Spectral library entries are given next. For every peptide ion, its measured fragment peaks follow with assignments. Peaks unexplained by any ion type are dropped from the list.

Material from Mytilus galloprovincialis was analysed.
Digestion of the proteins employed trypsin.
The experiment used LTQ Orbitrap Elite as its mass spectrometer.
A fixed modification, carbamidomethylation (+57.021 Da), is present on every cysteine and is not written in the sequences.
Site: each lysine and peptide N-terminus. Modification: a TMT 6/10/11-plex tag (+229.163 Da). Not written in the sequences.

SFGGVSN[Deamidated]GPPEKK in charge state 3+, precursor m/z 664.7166
1113.704|28 y6+, 1056.671|16 y5+, 936.459|22 b8+, 908.460|2 a8+
879.438|33 b7+, 764.406|5 b6+, 733.526|3 y2+, 677.380|14 b5+
658.382|2 y8++, 649.386|11 a5+, 578.312|29 b4+, 521.291|8 b3+
480.317|2 y4++, 464.268|8 b2+, 436.274|5 a2+, 376.274|21 y1+
367.270|2 y2++, 317.202|24 b1+, 289.207|8 a1+, 230.170|100 whole tag
120.081|7 immonium F
Confidence: very high

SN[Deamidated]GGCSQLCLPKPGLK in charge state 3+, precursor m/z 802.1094
1307.582|7 b10+, 1194.493|17 b9+, 1166.506|10 a9+, 1097.735|27 y6+
1034.469|11 b8+, 1006.473|6 a8+, 1000.688|7 y5+, 921.386|30 b7+
893.389|7 a7+, 793.329|13 b6+, 775.317|5 b6-H2O+, 706.298|11 b5+
678.303|5 a5+, 643.429|100 y4+, 549.371|5 y6++, 546.378|6 y3+
546.267|7 b4+, 489.357|5 y2+, 489.246|4 b3+, 432.226|58 b2+
376.273|15 y1+, 317.200|10 b1+, 289.205|7 a1+, 230.169|88 whole tag
133.042|11 immonium C(cam)
Confidence: very high

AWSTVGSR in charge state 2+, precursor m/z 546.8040
1092.601|31 p+, 792.398|14 y7+, 774.428|5 b5+, 746.436|3 a5+
675.367|20 b4+, 657.357|16 b4-H2O+, 647.371|12 a4+, 606.320|12 y6+
588.312|2 y6-H2O+, 574.318|25 b3+, 556.306|7 b3-H2O+, 519.287|5 y5+
487.287|13 b2+, 459.292|3 a2+, 418.241|5 y4+, 401.214|5 y4-NH3+
319.172|8 y3+, 302.146|16 y3-NH3+, 301.207|24 b1+, 273.212|17 a1+
245.125|13 y2-NH3+, 230.170|100 whole tag, 175.119|33 y1+, 158.092|20 y1-NH3+
112.087|6 immonium R-NH3
Confidence: high

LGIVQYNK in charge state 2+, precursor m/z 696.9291
1050.598|6 y7+, 993.580|2 y6+, 880.505|7 y5+, 781.434|14 y4+
764.400|3 y4-NH3+, 763.420|2 y4-H2O+, 740.480|14 b5+, 712.481|3 a5+
653.378|15 y3+, 612.422|16 b4+, 584.427|4 a4+, 513.356|33 b3+
490.314|11 y2+, 485.360|20 a3+, 400.273|31 b2+, 376.273|14 y1+
372.277|3 a2+, 343.252|11 b1+, 315.257|18 a1+, 270.179|2 int(GIV)
230.168|100 whole tag, 136.074|7 immonium Y
Confidence: very high